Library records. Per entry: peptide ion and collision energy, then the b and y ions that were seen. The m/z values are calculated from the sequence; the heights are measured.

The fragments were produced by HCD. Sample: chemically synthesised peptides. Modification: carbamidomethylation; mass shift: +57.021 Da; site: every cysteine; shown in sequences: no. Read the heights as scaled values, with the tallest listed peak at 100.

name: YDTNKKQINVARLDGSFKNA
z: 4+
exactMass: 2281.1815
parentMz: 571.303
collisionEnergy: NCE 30
data:
  204.098: 89.16  # y2+
  240.134: 2.23  # y4++
  279.098: 86.67  # b2+
  332.193: 11.68  # y3+
  375.693: 3.92  # b6++
  380.145: 7.41  # b3+
  439.722: 16.11  # b7++
  477.928: 3.34  # b12+++
  479.261: 5.74  # y4+
  494.188: 3.39  # b4+
  496.264: 16.98  # b8++
  504.267: 6.31  # y9++
  511.611: 1.54  # y14+++
  539.786: 28.74  # y10++
  553.285: 8.80  # b9++
  553.965: 21.34  # b14+++
  554.309: 44.19  # y15+++
  566.293: 5.00  # y5+
  572.972: 1.86  # b15+++
  589.320: 29.35  # y11++
  597.008: 14.88  # y16+++
  601.983: 7.86  # b16+++
  602.820: 7.90  # b10++
  622.283: 4.28  # b5+
  623.315: 14.64  # y6+
  635.022: 25.39  # y17+++
  638.338: 9.77  # b11++
  646.341: 47.53  # y12++
  651.006: 14.51  # b17+++
  668.704: 100.00  # y18+++
  693.704: 32.06  # b18+++
  702.883: 20.74  # y13++
  707.047: 93.26  # y19+++
  750.378: 11.07  # b6+
  766.913: 8.24  # y14++
  830.444: 3.50  # b14++
  830.960: 14.22  # y15++
  858.955: 2.98  # b15++
  878.437: 3.58  # b7+
  902.471: 23.35  # b16++
  976.005: 35.67  # b17++

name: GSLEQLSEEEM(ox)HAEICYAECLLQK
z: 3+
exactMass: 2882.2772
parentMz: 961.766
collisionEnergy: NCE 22
data:
  145.061: 2.06  # b2+
  147.113: 18.32  # y1+
  258.145: 15.25  # b3+
  275.171: 20.56  # y2+
  387.187: 34.99  # b4+
  388.255: 16.75  # y3+
  501.340: 7.01  # y4+
  512.760: 2.30  # y8++
  515.246: 29.15  # b5+
  592.776: 15.16  # y9++
  628.330: 52.05  # b6+
  649.318: 12.89  # y10++
  661.370: 15.30  # y5+
  693.796: 1.78  # b12++
  713.839: 0.79  # y11++
  715.362: 12.35  # b7+
  729.314: 5.21  # b13++
  749.357: 0.80  # y12++
  790.413: 21.94  # y6+
  793.836: 41.31  # b14++
  817.887: 6.76  # y13++
  844.405: 6.46  # b8+
  850.378: 27.29  # b15++
  861.450: 28.98  # y7+
  891.405: 8.75  # y14++
  930.393: 16.97  # b16++
  973.447: 5.54  # b9+
  1011.925: 10.33  # b17++
  1020.447: 19.30  # y16++
  1024.513: 22.23  # y8+
  1047.443: 8.50  # b18++
  1084.969: 23.99  # y17++
  1102.490: 2.25  # b10+
  1111.964: 5.67  # b19++
  1128.484: 100.00  # y18++
  1184.544: 27.91  # y9+
  1185.026: 48.54  # y19++
  1191.980: 1.57  # b20++
  1249.056: 34.13  # y20++
  1297.628: 14.20  # y10+
  1305.064: 7.51  # b22++
  1313.577: 15.11  # y21++
  1369.093: 6.04  # b23++
  1370.119: 7.43  # y22++
  1426.671: 3.08  # y11+
  1497.708: 1.05  # y12+
  1586.664: 3.78  # b14+
  1699.748: 2.69  # b15+

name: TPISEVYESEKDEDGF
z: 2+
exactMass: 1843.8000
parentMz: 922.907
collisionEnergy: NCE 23
data:
  166.086: 7.27  # y1+
  199.108: 15.48  # b2+
  223.108: 8.46  # y2+
  312.192: 35.96  # b3+
  338.135: 14.03  # y3+
  399.224: 17.81  # b4+
  467.177: 3.62  # y4+
  528.266: 33.74  # b5+
  582.204: 7.07  # y5+
  627.335: 62.89  # b6+
  689.822: 6.43  # b12++
  710.299: 17.85  # y6+
  754.344: 28.05  # b13++
  790.398: 17.57  # b7+
  811.857: 100.00  # b14++
  823.857: 7.98  # y14++
  839.342: 12.70  # y7+
  840.368: 29.37  # b15++
  872.383: 27.42  # y15++
  919.441: 25.29  # b8+
  926.374: 39.77  # y8+
  1006.473: 5.06  # b9+
  1055.416: 31.62  # y9+
  1135.515: 7.58  # b10+
  1218.480: 61.13  # y10+
  1263.610: 4.43  # b11+
  1317.548: 22.83  # y11+
  1378.637: 3.94  # b12+
  1446.591: 10.30  # y12+
  1507.680: 8.58  # b13+
  1533.623: 25.61  # y13+
  1622.707: 2.90  # b14+
  1646.707: 5.43  # y14+

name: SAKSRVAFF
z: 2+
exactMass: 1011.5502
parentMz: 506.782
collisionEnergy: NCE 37
data:
  159.076: 22.75  # b2+
  166.086: 57.23  # y1+
  265.656: 10.32  # b5++
  287.171: 1.27  # b3+
  313.155: 25.49  # y2+
  315.190: 5.30  # b6++
  350.709: 17.65  # b7++
  374.203: 2.13  # b4+
  384.192: 0.51  # y3+
  424.243: 6.27  # b8++
  427.748: 20.54  # y7++
  463.266: 6.97  # y8++
  483.260: 0.57  # y4+
  530.305: 15.73  # b5+
  629.373: 9.20  # b6+
  639.361: 10.69  # y5+
  700.410: 36.40  # b7+
  726.393: 100.00  # y6+
  847.478: 15.25  # b8+
  854.488: 58.69  # y7+
  925.525: 5.03  # y8+